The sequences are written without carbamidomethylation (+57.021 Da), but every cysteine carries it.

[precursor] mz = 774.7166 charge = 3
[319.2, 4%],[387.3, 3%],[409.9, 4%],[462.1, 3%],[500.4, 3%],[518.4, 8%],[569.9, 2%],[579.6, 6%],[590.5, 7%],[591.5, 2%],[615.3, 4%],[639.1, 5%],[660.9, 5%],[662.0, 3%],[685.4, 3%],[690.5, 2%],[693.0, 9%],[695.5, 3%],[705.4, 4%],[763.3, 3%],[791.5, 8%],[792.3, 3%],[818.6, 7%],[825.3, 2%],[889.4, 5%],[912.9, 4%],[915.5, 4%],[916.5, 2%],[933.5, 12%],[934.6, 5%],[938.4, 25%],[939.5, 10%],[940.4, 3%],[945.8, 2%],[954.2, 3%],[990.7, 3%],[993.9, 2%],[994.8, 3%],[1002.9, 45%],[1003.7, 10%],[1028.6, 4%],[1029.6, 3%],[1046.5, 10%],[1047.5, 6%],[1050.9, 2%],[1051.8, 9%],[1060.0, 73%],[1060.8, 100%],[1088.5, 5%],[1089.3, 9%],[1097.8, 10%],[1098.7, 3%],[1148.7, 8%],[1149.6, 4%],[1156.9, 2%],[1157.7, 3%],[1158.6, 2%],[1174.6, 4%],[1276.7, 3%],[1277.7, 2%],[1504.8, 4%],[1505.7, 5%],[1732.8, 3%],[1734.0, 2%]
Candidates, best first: {"INDRYEFPLQLDLDRDDGK": 0.50, "INDRYEFPIQLDLDRDDGK": 0.50}
The sequence fits with Ile and with Leu.
Peak assignments, taking the likeliest candidate: 319.2 [y3]; 409.9 [y7^2]; 518.4 [b8^2]; 590.5 [y5]; 591.5 [y5 iso1]; 639.1 [b10^2]; 693.0 [y12^2]; 695.5 [b11^2]; 705.4 [y6]; 791.5 [b6]; 792.3 [b6 iso1]; 818.6 [y7]; 915.5 [y8-18]; 933.5 [y8]; 934.6 [y8 iso1]; 938.4 [b7]; 939.5 [b7 iso1]; 990.7 [y16^2]; 1002.9 [b16^2]; 1028.6 [y9-18]; 1029.6 [y9-18 iso1]; 1046.5 [y9]; 1047.5 [y9 iso1]; 1060.0 [b17^2]; 1088.5 [b18^2]; 1148.7 [b9]; 1149.6 [b9 iso1]; 1174.6 [y10]; 1276.7 [b10]; 1277.7 [b10 iso1]; 1504.8 [b12]; 1732.8 [b14]; 1734.0 [b14 iso1]

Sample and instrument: The biological source of the sample is Oryza sativa. Enzyme: trypsin. Recorded on LTQ Orbitrap. The fragment scans are low resolution (about ±0.5 m/z).